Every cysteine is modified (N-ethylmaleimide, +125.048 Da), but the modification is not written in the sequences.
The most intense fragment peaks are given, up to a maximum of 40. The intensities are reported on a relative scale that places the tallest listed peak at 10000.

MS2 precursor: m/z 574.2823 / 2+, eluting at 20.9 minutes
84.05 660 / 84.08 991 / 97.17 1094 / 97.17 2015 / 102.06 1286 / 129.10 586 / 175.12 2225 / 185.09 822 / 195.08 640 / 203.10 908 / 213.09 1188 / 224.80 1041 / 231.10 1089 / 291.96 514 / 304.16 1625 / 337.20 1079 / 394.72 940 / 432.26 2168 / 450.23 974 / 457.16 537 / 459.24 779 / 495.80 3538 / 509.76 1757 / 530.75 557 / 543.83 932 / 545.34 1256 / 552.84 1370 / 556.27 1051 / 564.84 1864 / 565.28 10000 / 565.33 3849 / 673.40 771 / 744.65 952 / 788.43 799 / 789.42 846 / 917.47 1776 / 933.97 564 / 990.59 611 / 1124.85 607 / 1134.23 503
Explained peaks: 175.12 [y(1)+]; 304.16 [y(2)+]; 432.26 [y(3)+]; 545.34 [y(4)+]; 673.40 [y(5)+]; 337.20 [y(5)++]; 788.43 [y(6)+]; 394.72 [y(6)++]; 917.47 [y(7)+]; 459.24 [y(7)++]; 509.76 [y(8)++]; 231.10 [b(2)+]; 450.23 [y(7)-H2O++]; 213.09 [b(2)-H2O+]; 457.16 [b(4)-H2O+]; 102.06 [a(1)+]; 203.10 [a(2)+]; 565.28 [precursor-H2O++]; 84.05 [imm E-H2O]; 84.08 [imm K-NH3]
Top candidate: ETEDQIKER, probability 99%
Theoretical neutral mass: 1146.5517 Da; Explained intensity: 58%; From protein: Luciferin 4-monooxygenase (Dmel\CG6178, Q9VCC6); Residues: 321-329; Measured neutral mass: 1146.550 Da

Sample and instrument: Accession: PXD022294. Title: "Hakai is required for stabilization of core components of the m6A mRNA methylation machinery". Organism: Drosophila melanogaster. Sample details: strain: S2R+; material: cells; genotype: control knockdown (lacZ dsRNA). Digestion of the proteins employed trypsin. Instrument = Q Exactive Plus; fragmentation = HCD.